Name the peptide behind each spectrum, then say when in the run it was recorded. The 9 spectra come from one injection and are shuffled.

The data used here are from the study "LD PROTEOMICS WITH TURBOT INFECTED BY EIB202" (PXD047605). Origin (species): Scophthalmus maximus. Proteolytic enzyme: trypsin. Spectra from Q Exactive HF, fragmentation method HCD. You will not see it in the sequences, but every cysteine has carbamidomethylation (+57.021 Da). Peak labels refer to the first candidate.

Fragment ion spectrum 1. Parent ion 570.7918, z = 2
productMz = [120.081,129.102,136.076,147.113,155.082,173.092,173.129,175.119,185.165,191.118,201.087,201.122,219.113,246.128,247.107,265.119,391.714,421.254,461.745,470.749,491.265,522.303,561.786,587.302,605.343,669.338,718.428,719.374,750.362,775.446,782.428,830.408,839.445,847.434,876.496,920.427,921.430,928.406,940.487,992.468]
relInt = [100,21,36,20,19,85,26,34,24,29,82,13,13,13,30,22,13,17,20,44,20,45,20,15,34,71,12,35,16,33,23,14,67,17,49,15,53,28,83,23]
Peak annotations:
- y1 +R, 175.119
- y3 +FV, 421.254
- y4 +T, 522.303
- y5 +M(+15.99), 669.338
- y6 +L, 782.428
- y6++, 391.714
- y7 +G, 839.445
- y8 +T, 940.487
- y8++, 470.749
- b2 +AE, 201.087
- y5-CH4SO, 605.343
- y6-CH4SO, 718.428
- y7-CH4SO, 775.446
- y8-CH4SO, 876.496
- y8-H2O++, 461.745
- a2, 173.092
- precursor-H2O++, 561.786
- F immonium, 120.081
Sequence: AETGLM(+15.99)TFVR
Match probability: 99%
RT: 29.2 min

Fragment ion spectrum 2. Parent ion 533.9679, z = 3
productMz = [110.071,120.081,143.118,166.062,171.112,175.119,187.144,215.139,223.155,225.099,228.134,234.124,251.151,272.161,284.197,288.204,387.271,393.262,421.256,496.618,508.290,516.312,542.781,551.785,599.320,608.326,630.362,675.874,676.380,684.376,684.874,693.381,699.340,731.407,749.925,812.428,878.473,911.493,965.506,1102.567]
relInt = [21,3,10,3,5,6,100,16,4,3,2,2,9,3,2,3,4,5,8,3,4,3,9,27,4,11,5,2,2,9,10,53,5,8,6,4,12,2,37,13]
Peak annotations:
- y1 +R, 175.119
- y2 +I, 288.204
- y3 +V, 387.271
- y4 +E, 516.312
- y5 +N, 630.362
- y6 +T, 731.407
- y7 +F, 878.473
- y8 +S, 965.506
- y9 +H, 1102.567
- y9++, 551.785
- y10++ +L, 608.326
- y12++ +GI, 693.381
- y13++ +L, 749.925
- b2 +TL, 215.139
- b3 +G, 272.161
- y9-H2O++, 542.781
- y10-H2O++, 599.320
- y12-H2O++, 684.376
- y12-NH3++, 684.874
- a2, 187.144
- int LG-CO, 143.118
- int LG, 171.112
- int LH-CO, 223.155
- int HS, 225.099
- int LH, 251.151
- int LGI, 284.197
- int GILH, 421.256
- H immonium, 110.071
- F immonium, 120.081
Sequence: TLGILHSFTNEVIR
Match probability: 99%
RT: 51.9 min

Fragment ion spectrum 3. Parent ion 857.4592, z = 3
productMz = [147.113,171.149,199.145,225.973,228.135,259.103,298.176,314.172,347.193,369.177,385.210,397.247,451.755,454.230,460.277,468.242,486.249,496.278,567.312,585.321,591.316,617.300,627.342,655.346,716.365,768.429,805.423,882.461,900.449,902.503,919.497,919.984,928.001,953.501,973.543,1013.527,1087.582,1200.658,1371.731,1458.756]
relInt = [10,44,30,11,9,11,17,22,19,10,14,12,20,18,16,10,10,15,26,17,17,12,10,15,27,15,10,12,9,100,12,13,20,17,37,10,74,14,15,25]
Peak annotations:
- y1 +K, 147.113
- y3 +AE, 347.193
- y4 +I, 460.277
- y5 +M, 591.316
- y8 +PTI, 902.503
- y8++, 451.755
- y9 +A, 973.543
- y10 +N, 1087.582
- y11 +L, 1200.658
- y13 +GN, 1371.731
- y14 +S, 1458.756
- y18++, 928.001
- b2 +VV, 199.145
- b3 +D, 314.172
- b4 +A, 385.210
- b6 +SI, 585.321
- b7 +M, 716.365
- b9 +PS, 900.449
- b10 +I, 1013.527
- y18-NH3++, 919.497
- b5-H2O, 454.230
- b6-H2O, 567.312
- a2, 171.149
- int NL, 228.135
- int SGN, 259.103
- int PSI, 298.176
- int PSIV, 397.247
Sequence: VVDASIMPSIVSGNLNAPTIMIAEK
Match probability: 99%
RT: 77.2 min

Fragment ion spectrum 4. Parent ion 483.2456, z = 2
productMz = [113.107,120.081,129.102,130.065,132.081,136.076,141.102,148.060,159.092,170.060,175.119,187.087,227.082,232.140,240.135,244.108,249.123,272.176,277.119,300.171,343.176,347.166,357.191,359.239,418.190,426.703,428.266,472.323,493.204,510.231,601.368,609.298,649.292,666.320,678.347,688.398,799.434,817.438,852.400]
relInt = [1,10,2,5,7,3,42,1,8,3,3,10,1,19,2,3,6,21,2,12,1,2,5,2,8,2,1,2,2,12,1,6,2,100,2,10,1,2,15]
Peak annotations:
- y1 +R, 175.119
- y2 +G, 232.140
- y3 +D, 347.166
- y4 +Y, 510.231
- y5 +V, 609.298
- y6 +G, 666.320
- y7 +W, 852.400
- y7++, 426.703
- b2 +LW, 300.171
- b3 +G, 357.191
- y4-NH3, 493.204
- y6-NH3, 649.292
- y7-NH3++, 418.190
- a2, 272.176
- int WG, 244.108
- int WGV, 343.176
- Y immonium, 136.076
- W immonium, 159.092
Sequence: LWGVYDGR
Match probability: 99%
Probable co-eluting peptide: FESELAIR [z=2] - b2 277.119, y3 359.239, y4 472.323, y5 601.368, y6 688.398, y7 817.438
RT: 31.8 min

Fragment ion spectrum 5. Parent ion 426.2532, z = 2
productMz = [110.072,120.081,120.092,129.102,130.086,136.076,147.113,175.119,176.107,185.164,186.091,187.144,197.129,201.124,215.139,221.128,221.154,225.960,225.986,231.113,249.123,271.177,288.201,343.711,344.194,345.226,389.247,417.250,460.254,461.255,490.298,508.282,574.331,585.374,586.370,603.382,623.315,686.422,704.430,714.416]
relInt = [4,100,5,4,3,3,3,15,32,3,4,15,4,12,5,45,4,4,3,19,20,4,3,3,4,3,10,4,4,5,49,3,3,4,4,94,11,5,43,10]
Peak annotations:
- y1 +R, 175.119
- y2 +L, 288.201
- y3 +T, 389.247
- y4 +T, 490.298
- y5 +L, 603.382
- y6 +T, 704.430
- b2 +FT, 249.123
- y2-NH3, 271.177
- y5-H2O, 585.374
- y6-H2O, 686.422
- y6-H2O++, 343.711
- b2-H2O, 231.113
- b3-H2O, 344.194
- a2, 221.128
- precursor-H2O++, 417.250
- int TL-CO, 187.144
- int TL-H2O, 197.129
- int TL, 215.139
- F immonium, 120.081
Sequence: FTLTTLR
Match probability: 99%
RT: 34.8 min

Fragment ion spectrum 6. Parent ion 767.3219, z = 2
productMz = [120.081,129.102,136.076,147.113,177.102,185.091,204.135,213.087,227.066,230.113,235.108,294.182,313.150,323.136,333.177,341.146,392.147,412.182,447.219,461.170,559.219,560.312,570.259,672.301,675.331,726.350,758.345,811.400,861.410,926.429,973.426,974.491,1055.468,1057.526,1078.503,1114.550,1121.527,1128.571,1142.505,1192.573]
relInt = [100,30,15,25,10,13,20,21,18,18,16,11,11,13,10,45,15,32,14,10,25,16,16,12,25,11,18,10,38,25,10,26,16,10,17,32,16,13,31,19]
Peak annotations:
- y1 +K, 147.113
- y2 +F, 294.182
- y4 +M(+15.99)E, 570.259
- y6 +QI, 811.400
- y7 +D, 926.429
- y8 +E, 1055.468
- y9 +S, 1142.505
- b3 +(+42.01)-SDF, 392.147
- y1-H2O, 129.102
- y9-CH4SO, 1078.503
- b2-H2O, 227.066
- b4-H2O, 461.170
- F immonium, 120.081
Sequence: (+42.01)-SDFSEDQIM(+15.99)EFK
Match probability: 99%
RT: 46.7 min

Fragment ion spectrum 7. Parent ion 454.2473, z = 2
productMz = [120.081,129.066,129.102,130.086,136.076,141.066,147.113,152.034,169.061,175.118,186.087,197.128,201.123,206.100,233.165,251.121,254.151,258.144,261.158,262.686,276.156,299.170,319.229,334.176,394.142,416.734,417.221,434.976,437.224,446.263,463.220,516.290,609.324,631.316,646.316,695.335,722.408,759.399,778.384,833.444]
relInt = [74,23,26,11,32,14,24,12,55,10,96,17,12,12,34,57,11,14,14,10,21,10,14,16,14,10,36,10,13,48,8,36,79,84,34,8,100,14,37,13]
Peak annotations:
- y1 +K, 147.113
- y2 +E, 276.156
- y4 +GL, 446.263
- y5 +Y, 609.324
- y6 +L, 722.408
- b2 +GQ, 186.087
- b3 +L, 299.170
- y1-H2O, 129.102
- y1-NH3, 130.086
- y2-H2O, 258.144
- y7-NH3, 833.444
- y7-H2O++, 416.734
- y7-NH3++, 417.221
- b2-NH3, 169.061
- int LYG, 334.176
- int YGLE, 463.220
- Y immonium, 136.076
Sequence: GQLYGLEK
Match probability: 99%
Probable co-eluting peptide: MFDVGGQR [z=2] - y1 175.118, b3 394.142, y5 516.290, y6 631.316, y7 778.384
RT: 17.2 min

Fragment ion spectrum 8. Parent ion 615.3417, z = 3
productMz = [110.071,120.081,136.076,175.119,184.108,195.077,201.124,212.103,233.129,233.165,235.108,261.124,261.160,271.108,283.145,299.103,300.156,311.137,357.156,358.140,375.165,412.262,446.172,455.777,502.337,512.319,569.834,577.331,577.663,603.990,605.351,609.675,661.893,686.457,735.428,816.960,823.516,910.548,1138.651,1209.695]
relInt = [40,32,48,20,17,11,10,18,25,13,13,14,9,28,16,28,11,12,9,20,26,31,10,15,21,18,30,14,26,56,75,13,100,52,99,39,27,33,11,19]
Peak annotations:
- y1 +R, 175.119
- y4 +TLL, 502.337
- y6 +AI, 686.457
- y7 +H, 823.516
- y7++, 412.262
- y8 +S, 910.548
- y8++, 455.777
- y9++ +L, 512.319
- y10 +D, 1138.651
- y10++, 569.834
- y11 +A, 1209.695
- y11++, 605.351
- y12++ +L, 661.893
- y13++ +F, 735.428
- y14++ +Y, 816.960
- b2 +NP, 212.103
- b3 +Y, 375.165
- b2-NH3, 195.077
- b3-H2O, 357.156
- b3-NH3, 358.140
- a2, 184.108
- int LS, 201.124
- int PY-CO, 233.129
- int FL-CO, 233.165
- int PY, 261.124
- int FL, 261.160
- int YF-CO, 283.145
- int LAD, 300.156
- int YF, 311.137
- H immonium, 110.071
- F immonium, 120.081
- Y immonium, 136.076
Sequence: NPYFLADLSHAITLLR
Match probability: 99%
RT: 80.3 min

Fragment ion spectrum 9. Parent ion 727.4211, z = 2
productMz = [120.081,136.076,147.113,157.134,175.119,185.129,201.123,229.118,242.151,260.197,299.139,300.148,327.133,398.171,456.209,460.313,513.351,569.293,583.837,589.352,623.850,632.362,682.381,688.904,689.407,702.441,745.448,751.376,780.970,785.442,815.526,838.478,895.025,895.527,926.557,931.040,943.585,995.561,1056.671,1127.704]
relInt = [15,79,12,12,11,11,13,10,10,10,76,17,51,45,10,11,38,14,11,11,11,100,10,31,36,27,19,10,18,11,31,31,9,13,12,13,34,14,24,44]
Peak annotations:
- y1 +K, 147.113
- y2 +I, 260.197
- y4 +TV, 460.313
- y5 +E, 589.352
- y6 +L, 702.441
- y7 +I, 815.526
- y8 +Q, 943.585
- y9 +L, 1056.671
- y10 +A, 1127.704
- b2 +YY, 327.133
- b3 +A, 398.171
- y8-NH3, 926.557
- a2, 299.139
- int AL-CO, 157.134
- int AL, 185.129
- int TV, 201.123
- int LQ, 242.151
- Y immonium, 136.076
Sequence: YYALQILETVIK
Match probability: 99%
RT: 80.6 min